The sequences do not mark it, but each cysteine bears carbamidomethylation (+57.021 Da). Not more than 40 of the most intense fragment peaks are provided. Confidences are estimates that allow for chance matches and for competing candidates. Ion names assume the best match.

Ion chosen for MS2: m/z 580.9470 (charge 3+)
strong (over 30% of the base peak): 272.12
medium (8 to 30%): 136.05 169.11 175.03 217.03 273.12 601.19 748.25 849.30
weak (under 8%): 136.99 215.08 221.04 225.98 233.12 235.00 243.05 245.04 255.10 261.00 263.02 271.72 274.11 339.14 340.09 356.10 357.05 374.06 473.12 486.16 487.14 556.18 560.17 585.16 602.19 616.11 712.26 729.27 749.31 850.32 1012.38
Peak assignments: 175.03: y1 +R; 272.12: y2 +P; 486.16: y4 +VD; 748.25: y6 +FD; 849.30: y7 +T; 1012.38: y8 +Y; 245.04: b2 +LM; 374.06: b3 +E; 729.27: b6 +LNQ; 255.10: y2-17; 356.10: b3-18; 712.26: b6-17; 217.03: a2; 601.19: y5 or b5; 136.05: imm. Y; 850.32: y7 isotope
What it could be:
* LMELNQYTFDVDPR (0.99)
Calculated monoisotopic mass: 1739.8189 Da; Organism: Trichodesmium erythraeum; Neutral mass: 1739.819 Da

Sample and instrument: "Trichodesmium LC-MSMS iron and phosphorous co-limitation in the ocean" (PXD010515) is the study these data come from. Source organism: Trichodesmium erythraeum IMS101. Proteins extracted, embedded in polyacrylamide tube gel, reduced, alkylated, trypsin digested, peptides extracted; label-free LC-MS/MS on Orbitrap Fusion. Sample conditions: strain: IMS101. Protease for the digest: trypsin. Instrument | Orbitrap Fusion. Fragment m/z values are accurate only to about 0.5.